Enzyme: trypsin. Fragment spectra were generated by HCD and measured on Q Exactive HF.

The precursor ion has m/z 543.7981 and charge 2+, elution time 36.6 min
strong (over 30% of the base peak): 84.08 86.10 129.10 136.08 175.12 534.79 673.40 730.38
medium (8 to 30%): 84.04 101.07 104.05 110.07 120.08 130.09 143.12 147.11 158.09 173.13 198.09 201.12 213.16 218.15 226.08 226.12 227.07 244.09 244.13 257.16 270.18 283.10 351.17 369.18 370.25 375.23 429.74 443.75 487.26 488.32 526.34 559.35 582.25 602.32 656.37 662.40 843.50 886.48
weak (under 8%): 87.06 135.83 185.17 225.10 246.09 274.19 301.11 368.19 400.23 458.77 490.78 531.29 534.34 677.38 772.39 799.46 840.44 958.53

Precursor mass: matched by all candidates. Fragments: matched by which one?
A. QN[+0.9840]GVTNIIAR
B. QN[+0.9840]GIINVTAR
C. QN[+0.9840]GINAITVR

It's C: QN[+0.9840]GINAITVR.

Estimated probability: 0.99
Interpreted peaks: 84.04: imm. Q-NH3 | 86.10: imm. L/I | 87.06: imm. N | 101.07: a1 | 158.09: y1-NH3 | 173.13: TV-CO internal | 175.12: y1 | 201.12: TV internal | 226.08: b2-H2O | 227.07: b2-NH3 | 244.09: b2 | 257.16: y2-NH3 | 274.19: y2 | 283.10: b3-H2O | 301.11: b3 | 375.23: y3 | 488.32: y4 | 534.79: parent-H2O++ | 559.35: y5 | 582.25: b6-NH3 | 656.37: y6-NH3 | 673.40: y6 | 843.50: y8 | 958.53: y9